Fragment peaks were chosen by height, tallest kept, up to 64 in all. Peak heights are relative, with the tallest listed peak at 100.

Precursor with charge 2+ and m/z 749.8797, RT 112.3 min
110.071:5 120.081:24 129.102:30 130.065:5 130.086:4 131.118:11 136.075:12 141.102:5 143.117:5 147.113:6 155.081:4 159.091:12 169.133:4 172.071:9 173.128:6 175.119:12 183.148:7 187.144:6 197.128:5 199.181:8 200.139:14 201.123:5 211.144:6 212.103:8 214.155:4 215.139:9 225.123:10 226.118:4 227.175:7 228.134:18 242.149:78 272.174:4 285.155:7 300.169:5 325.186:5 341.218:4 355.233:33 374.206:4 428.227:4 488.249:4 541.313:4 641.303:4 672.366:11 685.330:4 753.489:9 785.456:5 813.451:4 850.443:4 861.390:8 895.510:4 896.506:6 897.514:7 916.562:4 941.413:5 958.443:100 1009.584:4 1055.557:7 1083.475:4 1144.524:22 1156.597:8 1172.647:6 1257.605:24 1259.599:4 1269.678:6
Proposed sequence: IQLWPGYFTSMR, probability 0.99
Modifications: none
Elemental formula: C71H103N17O17S
Precursor error: +0.7 ppm
Matched intensity: 55%
Peaks accounted for: 175.119 [y1+]; 641.303 [y5+]; 861.390 [y7+]; 958.443 [y8+]; 1144.524 [y9+]; 1257.605 [y10+]; 242.149 [b2+]; 355.233 [b3+]; 541.313 [b4+]; 941.413 [y8-NH3+]; 225.123 [b2-NH3+]; 214.155 [a2+]; 155.081 [int(PG)]; 272.174 [int(LW-CO)]; 300.169 [int(LW)]; 428.227 [int(QLW)]; 120.081 [F immonium]; 136.075 [Y immonium]; 159.091 [W immonium]

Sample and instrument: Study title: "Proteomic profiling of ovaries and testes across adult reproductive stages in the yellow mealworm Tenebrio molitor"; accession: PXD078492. Derived from Tenebrio molitor. Protein cleavage by trypsin. Precursors were fragmented using HCD; instrument: Q Exactive HF.